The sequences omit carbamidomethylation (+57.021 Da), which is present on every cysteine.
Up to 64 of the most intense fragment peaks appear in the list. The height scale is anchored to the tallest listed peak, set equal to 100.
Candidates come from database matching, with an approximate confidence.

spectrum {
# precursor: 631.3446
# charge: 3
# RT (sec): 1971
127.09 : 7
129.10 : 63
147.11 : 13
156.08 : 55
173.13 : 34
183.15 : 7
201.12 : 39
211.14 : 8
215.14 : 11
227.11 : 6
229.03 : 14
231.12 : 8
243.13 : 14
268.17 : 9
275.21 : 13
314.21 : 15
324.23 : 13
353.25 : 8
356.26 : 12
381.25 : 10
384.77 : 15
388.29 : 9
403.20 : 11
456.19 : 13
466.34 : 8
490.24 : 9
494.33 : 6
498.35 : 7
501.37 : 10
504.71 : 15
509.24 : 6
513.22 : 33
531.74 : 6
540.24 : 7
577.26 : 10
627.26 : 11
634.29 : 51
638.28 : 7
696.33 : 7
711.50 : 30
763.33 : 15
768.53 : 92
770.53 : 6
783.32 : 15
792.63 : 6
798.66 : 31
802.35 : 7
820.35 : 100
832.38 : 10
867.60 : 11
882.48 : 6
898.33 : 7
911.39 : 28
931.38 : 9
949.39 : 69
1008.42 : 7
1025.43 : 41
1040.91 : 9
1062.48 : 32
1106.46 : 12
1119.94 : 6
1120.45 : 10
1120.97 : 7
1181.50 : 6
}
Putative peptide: KHNEETGDNVGPLIIKK
Est. probability: 99%
Not ruled out: n/a
Mods: none
Monoisotopic mass: 1891.0163 Da
Precursor mass error: -2.3 ppm
Matched intensity: 39%
Cleavages seen: 11 of 16
Source protein: CDGSH iron-sulfur domain-containing protein 1 (CISD1, Q9NZ45)
Stretches of unproven order: H2-E4, T6-D8, P12-L13
Assigned peaks: y7 = 768.53; y1-H2O = 129.10; b9 = 1025.43; b9 2+ = 513.22; y6 = 711.50; b8 = 911.39; b9-NH3 2+ = 504.71; y7 2+ = 384.77; y1 = 147.11; internal PLI = 324.23; b8 2+ = 456.19; y2 = 275.21; y6 2+ = 356.26; y8 = 867.60; y4 = 501.37; internal GPLI = 381.25; y3 = 388.29; b9-NH3 = 1008.42; b13 2+ = 696.33; b5 = 638.28; b4 = 509.24; y16 2+ = 882.48; b11 = 1181.50

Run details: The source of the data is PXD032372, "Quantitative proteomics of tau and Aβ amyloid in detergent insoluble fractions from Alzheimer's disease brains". Organism(s): Homo sapiens. Recorded for this sample: material: frontal cortex; clinical group: Alzheimer's disease. Cleavage enzyme: Lys-N. Mass spectrometer: Orbitrap Eclipse. Fragmentation method: HCD.